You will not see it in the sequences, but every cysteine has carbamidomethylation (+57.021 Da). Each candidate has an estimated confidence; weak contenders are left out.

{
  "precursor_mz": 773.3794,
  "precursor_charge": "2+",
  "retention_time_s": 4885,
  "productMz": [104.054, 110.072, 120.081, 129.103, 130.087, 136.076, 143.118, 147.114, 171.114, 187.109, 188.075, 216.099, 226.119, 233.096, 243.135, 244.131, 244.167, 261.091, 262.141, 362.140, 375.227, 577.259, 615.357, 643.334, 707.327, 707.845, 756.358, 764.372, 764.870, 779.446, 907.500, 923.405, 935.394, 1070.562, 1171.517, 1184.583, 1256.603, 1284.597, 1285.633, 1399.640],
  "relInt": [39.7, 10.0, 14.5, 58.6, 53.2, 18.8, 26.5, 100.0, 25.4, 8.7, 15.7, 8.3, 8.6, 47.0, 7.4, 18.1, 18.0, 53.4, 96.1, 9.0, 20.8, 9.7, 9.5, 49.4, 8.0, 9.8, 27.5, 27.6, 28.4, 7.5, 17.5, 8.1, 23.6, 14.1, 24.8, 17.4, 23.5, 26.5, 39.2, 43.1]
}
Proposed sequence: METNYQRFTIDK
Posterior probability: 99%
Competing matches: none
Mods: none
Chemical formula: C67H104N18O22S
Error: +9.6 ppm
Explained intensity: 80%
Bonds covered: 10 of 11
Source protein: Elongator complex protein 1 (ELP1, O95163)
Protein's organism: Homo sapiens
Neutral mass: 1544.744 Da
Order not shown by the fragments: F8-T9
Fragment assignments:
147.114 → y1
262.141 → y2
375.227 → y3
779.446 → y6
907.500 → y7
1070.562 → y8
1184.583 → y9
1285.633 → y10
643.334 → y10²⁺
707.845 → y11²⁺
261.091 → b2
362.140 → b3
923.405 → b7
1171.517 → b9
1284.597 → b10
1399.640 → b11
129.103 → y1-H2O
130.087 → y1-NH3
244.131 → y2-H2O
577.259 → b9-H2O²⁺
233.096 → a2
764.372 → precursor-H2O²⁺
764.870 → precursor-NH3²⁺
216.099 → internal TN
104.054 → imm. M
120.081 → imm. F
136.076 → imm. Y

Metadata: Organism: Homo sapiens. The sample: method: Q Exactive, LC-MS/MS. Protein digestion was performed with trypsin. The experiment used HCD for fragmentation.